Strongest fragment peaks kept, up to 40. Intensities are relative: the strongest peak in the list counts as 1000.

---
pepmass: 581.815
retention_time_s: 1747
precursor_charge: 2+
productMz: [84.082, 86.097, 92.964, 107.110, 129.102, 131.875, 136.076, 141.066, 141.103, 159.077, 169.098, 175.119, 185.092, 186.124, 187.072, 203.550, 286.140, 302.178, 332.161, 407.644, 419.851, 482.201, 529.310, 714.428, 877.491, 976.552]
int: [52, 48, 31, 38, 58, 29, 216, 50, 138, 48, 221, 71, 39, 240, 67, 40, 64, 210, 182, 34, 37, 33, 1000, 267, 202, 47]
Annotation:
m/z 175.119: y1 +R
m/z 529.310: y5
m/z 714.428: y6 +K[Carbamidomethyl]
m/z 877.491: y7 +Y
m/z 976.552: y8 +V
m/z 187.072: b2 +AD
m/z 286.140: b3 +V
m/z 159.077: a2
m/z 185.092: internal-PS
m/z 86.097: imm(L/I)
m/z 136.076: imm(Y)
Best match: ADVYK[Carbamidomethyl]PSLGR
Reliability: 90%
Runners-up: none close
Mods: carbamidomethylation on K5 | Molecular formula: C51H83N15O16 | Matched intensity: 60% | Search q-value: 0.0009 | Measured neutral mass: 1161.615 Da | Residues whose order the peaks leave open: A1-D2, P6-G9

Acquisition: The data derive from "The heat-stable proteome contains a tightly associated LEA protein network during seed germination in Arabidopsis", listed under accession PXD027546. Taxon: Arabidopsis thaliana. Recorded for this sample: strain: Col-0; genotype: wild type; extract: heat-stable protein fraction. Proteins were digested with trypsin. The mass spectrometer used was Q Exactive HF, with HCD as the fragmentation method.